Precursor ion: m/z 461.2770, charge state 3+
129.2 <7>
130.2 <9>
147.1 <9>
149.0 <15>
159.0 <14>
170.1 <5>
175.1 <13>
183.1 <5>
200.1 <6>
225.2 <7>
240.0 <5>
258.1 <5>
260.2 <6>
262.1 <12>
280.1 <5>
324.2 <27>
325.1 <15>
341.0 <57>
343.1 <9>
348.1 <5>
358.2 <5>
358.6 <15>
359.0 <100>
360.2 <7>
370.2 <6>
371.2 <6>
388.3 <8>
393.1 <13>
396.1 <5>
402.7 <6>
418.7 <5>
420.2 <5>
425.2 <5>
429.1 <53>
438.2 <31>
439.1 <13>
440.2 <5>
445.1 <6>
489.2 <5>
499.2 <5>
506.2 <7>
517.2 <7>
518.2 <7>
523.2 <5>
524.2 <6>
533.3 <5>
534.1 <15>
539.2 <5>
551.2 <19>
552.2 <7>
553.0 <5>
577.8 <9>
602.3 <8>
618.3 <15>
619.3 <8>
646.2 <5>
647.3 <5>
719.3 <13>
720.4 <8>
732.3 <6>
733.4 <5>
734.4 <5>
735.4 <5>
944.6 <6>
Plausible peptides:
- LNPLKDVLEGKR	99%
PTMs: none
Elemental formula: C61H108N18O18
Intensity explained: 22%
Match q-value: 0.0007
Source protein: Amidophosphoribosyltransferase (purF, Q10YB6)
Position in protein: 360-371
Organism: Trichodesmium erythraeum
Observed mass: 1380.809 Da
Peak identities:
341.0 → b6^2+
438.2 → b4
175.1 → y1
439.1 → b4 13C
577.8 → y10^2+
343.1 → y3-17
602.3 → y5
200.1 → a2
944.6 → y8
420.2 → b4-18
489.2 → y4

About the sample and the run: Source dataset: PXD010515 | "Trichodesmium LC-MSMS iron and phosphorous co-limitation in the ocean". This sample is of Trichodesmium erythraeum IMS101 origin. Recorded for this sample: strain: IMS101. The protein sample was treated with trypsin for digestion. Mass spectrometer: Orbitrap Fusion. Expect fragment mass errors of up to 0.5 m/z.